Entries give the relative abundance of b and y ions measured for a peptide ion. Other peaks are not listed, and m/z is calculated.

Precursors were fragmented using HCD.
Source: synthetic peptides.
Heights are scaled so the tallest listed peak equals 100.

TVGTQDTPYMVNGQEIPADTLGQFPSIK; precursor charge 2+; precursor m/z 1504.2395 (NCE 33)
201.123 10 b2
444.282 47 y4
591.350 23 y5
776.430 24 y7
1273.679 100 y12

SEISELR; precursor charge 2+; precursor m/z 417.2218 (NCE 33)
175.119 52 y1
217.082 61 b2
288.203 57 y2
330.166 7 b3
417.198 5 b4
417.246 48 y3
504.278 91 y4
617.362 100 y5
746.404 3 y6

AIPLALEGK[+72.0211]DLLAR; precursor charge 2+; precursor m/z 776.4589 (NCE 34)
175.119 22 y1
185.128 15 b2
246.156 12 y2
282.181 85 b3
359.240 9 y3
395.265 15 b4
466.302 7 b5
472.324 26 y4
579.386 2 b6
587.351 13 y5
684.398 15 y12++
787.467 9 y6
844.489 79 y7
973.531 73 y8
1080.594 1 b10
1086.615 67 y9
1157.652 100 y10
1270.737 22 y11
1367.789 32 y12

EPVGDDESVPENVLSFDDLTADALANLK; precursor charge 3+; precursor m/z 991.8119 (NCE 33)
147.113 25 y1
227.103 34 b2
260.197 16 y2
315.203 8 y6++
374.240 37 y3
445.277 34 y4
558.361 17 y5
613.246 12 b6
629.398 32 y6
744.425 21 y7
815.462 44 y8
829.321 8 b8
916.510 53 y9
928.389 100 b9
1029.594 11 y10
1144.621 12 y11
1259.648 38 y12
1268.528 11 b12
1406.716 27 y13
1493.748 39 y14
1606.832 20 y15

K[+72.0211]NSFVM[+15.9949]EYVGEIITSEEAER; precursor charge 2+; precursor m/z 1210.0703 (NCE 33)
175.119 100 y1
315.166 12 b2
402.198 8 b3
504.241 9 y4
617.302 39 y11++
821.364 10 y7
1233.596 24 y11
1332.664 10 y12

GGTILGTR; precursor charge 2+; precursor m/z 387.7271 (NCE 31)
115.050 15 b2
175.119 65 y1
216.098 23 b3
276.167 4 y2
280.182 4 y5++
329.182 25 b4
333.188 67 y3
442.266 1 b5
446.272 100 y4
499.287 1 b6
559.356 38 y5
660.404 21 y6

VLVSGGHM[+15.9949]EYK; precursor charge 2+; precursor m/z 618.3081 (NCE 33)
147.113 8 y1
213.160 100 b2
310.176 18 y2
462.698 45 y8++
512.232 17 y9++
586.254 11 y4
837.356 24 y7
924.388 82 y8
1023.456 54 y9

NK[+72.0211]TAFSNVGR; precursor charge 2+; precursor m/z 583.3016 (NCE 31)
175.119 17 y1
232.140 12 y2
315.166 53 b2
331.209 3 y3
416.214 11 b3
445.252 5 y4
467.735 2 b8++
487.251 1 b4
526.280 4 y9++
532.284 26 y5
634.320 2 b5
679.352 29 y6
721.352 1 b6
750.389 43 y7
851.437 100 y8
934.463 1 b8
1051.553 1 y9

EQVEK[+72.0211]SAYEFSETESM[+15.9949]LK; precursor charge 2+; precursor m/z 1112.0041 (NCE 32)
147.113 26 y1
258.108 100 b2
260.197 2 y2
357.177 52 b3
407.232 8 y3
486.219 33 b4
494.264 29 y4
623.307 28 y5
642.293 6 b10++
686.336 18 b5
724.355 28 y6
750.330 3 b12++
773.368 20 b6
844.405 25 b7
853.397 21 y7
940.429 49 y8
983.453 5 y16++
1007.468 4 b8
1087.498 35 y9
1216.540 41 y10
1379.604 64 y11
1450.641 41 y12
1537.673 68 y13
1737.789 2 y14
1866.831 5 y15